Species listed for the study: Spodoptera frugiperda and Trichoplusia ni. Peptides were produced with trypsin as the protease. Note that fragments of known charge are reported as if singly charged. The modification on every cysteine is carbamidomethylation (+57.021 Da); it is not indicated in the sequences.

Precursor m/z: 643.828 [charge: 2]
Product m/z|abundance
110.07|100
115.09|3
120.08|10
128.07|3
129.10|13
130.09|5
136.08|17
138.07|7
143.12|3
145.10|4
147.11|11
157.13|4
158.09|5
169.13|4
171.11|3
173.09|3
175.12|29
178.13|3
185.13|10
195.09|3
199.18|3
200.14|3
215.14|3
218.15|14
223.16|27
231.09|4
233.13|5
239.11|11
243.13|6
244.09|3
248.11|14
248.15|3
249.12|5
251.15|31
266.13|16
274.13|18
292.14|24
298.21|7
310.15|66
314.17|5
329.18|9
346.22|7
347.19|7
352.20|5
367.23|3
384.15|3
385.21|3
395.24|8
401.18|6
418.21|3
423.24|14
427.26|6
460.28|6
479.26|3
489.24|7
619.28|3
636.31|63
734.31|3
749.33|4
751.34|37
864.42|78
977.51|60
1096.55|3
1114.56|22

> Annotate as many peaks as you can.
ion	m/z
y1 +R	175.12
y3 +NE	418.21
y4 +A	489.24
y5 +F	636.31
y6 +D	751.34
y7 +L	864.42
y8 +L	977.51
y9 +H	1114.56
b2 +AT	173.09
b3 +H	310.15
b4 +L	423.24
y1-NH3	158.09
y3-NH3	401.18
y5-NH3	619.28
y6-NH3	734.31
y9-H2O	1096.55
b3-H2O	292.14
a2	145.10
a4	395.24
internal HL-CO	223.16
internal TH	239.11
internal NE	244.09
internal HL	251.15
internal THL	352.20
internal HLLD	479.26
imm(H)	110.07
imm(F)	120.08

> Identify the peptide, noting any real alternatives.
ATHLLDFANER (confident)

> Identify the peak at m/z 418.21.
At m/z 418.21: y3, corresponding to the last 3 residues (NER), charge 1+.